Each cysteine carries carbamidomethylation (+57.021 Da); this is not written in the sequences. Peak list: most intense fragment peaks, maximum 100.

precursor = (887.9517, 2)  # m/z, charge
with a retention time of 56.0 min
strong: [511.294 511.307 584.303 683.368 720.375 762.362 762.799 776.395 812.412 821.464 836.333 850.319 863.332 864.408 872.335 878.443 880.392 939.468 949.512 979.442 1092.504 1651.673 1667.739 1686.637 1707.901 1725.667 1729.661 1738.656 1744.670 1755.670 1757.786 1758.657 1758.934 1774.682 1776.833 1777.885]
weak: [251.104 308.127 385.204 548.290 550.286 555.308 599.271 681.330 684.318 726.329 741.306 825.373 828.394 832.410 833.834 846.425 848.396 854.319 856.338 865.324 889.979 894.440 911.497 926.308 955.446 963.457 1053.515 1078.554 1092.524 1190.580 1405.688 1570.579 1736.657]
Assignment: no reliable match
Observed mass: 1773.889 Da

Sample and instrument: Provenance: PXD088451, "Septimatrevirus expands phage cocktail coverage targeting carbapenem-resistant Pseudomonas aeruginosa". The protease here was trypsin. Instrument: timsTOF HT.